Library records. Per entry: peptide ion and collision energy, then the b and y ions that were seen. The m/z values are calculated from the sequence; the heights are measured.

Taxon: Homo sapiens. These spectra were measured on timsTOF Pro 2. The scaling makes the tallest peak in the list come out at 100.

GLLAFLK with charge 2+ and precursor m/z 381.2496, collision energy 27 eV
260.197,74 [y2]
407.265,96 [y3]
478.302,45 [y4]
591.386,100 [y5]
704.471,37 [y6]

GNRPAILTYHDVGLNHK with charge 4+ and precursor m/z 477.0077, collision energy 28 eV
328.173,23 [b3]
398.215,35 [y3]
460.241,51 [y8(2+)]
496.263,35 [b5]
511.299,24 [y4]
541.773,100 [y9(2+)]
562.304,21 [b10(2+)]
568.320,18 [y5]
592.296,40 [y10(2+)]
609.347,19 [b6]
648.838,36 [y11(2+)]
667.389,29 [y6]
697.862,35 [b13(2+)]
754.404,18 [b14(2+)]
782.416,33 [y7]
919.474,26 [y8]

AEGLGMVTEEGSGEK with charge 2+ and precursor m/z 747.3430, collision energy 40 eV
258.108,62 [b3]
371.193,68 [b4]
420.209,100 [y4]
559.254,52 [b6]
606.273,56 [y6]
658.323,60 [b7]
735.316,51 [y7]
836.363,81 [y8]
935.432,53 [y9]
1066.472,37 [y10]
1123.494,38 [y11]
1236.578,50 [y12]
1293.599,53 [y13]
1347.573,11 [b14]

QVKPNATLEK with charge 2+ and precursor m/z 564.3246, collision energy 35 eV
276.155,34 [y2]
356.229,62 [b3]
389.239,33 [y3]
561.324,14 [y5]
675.367,63 [y6]
739.410,43 [b7]
772.420,100 [y7]
852.494,42 [b8]
900.515,35 [y8]
981.536,33 [b9]
999.583,45 [y9]

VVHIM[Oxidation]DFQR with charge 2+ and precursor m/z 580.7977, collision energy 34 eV
336.203,95 [b3]
449.287,30 [b4]
450.246,100 [y3]
565.273,48 [y4]
596.323,34 [b5]
711.349,9 [b6]
712.308,61 [y5]
825.392,93 [y6]
858.418,47 [b7]
962.451,84 [y7]
986.476,45 [b8]
1061.520,25 [y8]

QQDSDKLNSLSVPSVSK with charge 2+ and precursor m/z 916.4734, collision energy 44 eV
517.298,100 [y5]
815.389,46 [b7]
903.515,81 [y9]
1016.464,70 [b9]
1017.557,68 [y10]
1216.580,71 [b11]
1412.702,81 [b13]

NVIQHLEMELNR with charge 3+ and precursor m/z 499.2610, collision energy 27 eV
289.162,37 [y2]
402.246,19 [y3]
521.261,38 [y8(2+)]
531.289,40 [y4]
585.290,29 [y9(2+)]
592.320,12 [b5]
641.832,100 [y10(2+)]
662.329,31 [y5]
691.366,10 [y11(2+)]
791.372,33 [y6]
904.456,27 [y7]
965.487,22 [b8]
1041.515,18 [y8]

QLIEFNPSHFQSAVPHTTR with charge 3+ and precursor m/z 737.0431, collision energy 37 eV
306.167,10 [y5(2+)]
355.234,40 [b3]
355.701,63 [y6(2+)]
484.277,39 [b4]
514.273,57 [y4]
572.299,33 [y10(2+)]
611.326,100 [y5]
631.345,39 [b5]
640.828,50 [y11(2+)]
671.333,27 [b11(2+)]
710.394,22 [y6]
732.871,36 [y13(2+)]
781.432,37 [y7]
789.892,42 [y14(2+)]
863.426,76 [y15(2+)]
868.464,25 [y8]
927.948,73 [y16(2+)]
967.481,33 [b17(2+)]
984.490,25 [y17(2+)]
996.522,46 [y9]
1041.032,20 [y18(2+)]
1143.591,18 [y10]
1280.649,22 [y11]
1367.682,12 [y12]